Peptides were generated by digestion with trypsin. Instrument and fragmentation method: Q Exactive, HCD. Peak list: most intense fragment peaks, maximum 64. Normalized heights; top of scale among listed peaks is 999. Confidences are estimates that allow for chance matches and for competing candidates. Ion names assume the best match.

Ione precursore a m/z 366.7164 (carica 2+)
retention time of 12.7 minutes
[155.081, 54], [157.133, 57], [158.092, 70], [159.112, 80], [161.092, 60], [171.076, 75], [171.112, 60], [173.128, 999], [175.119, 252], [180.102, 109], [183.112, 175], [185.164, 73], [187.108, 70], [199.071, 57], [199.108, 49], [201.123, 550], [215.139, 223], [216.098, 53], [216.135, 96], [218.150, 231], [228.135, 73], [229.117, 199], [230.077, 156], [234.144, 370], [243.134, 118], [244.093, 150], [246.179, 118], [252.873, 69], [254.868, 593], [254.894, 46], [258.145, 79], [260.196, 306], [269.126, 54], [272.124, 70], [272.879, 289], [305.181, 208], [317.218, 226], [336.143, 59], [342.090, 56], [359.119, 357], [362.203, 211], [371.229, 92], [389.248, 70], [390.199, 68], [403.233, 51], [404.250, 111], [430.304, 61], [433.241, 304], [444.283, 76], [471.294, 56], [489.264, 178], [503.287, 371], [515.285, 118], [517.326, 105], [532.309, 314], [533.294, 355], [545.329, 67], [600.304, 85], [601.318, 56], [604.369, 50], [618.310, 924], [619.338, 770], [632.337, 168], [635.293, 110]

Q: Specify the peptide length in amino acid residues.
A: Peptide length = 8 residues.

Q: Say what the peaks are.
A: 173.13 a2; 183.11 b2-H2O; 201.12 b2; 216.10 int(GAS); 216.14 y2-H2O; 228.14 int(VAG); 234.14 y2; 258.15 y6-NH3^2+; 305.18 y3; 362.20 y4; 371.23 b4; 433.24 y5; 515.29 y6-NH3; 532.31 y6; 619.34 y7

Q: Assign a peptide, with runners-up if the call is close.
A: ISVAGASK, 0.99

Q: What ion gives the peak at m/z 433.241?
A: That peak, m/z 433.241, is y5: the last 5 residues (AGASK), charge 1+.

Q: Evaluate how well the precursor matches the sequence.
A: Using the theoretical m/z of 366.7162, one obtains an error of +0.7 ppm.

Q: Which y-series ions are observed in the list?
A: y2, y3, y4, y5, y6 and y7.

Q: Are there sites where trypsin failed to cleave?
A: None present.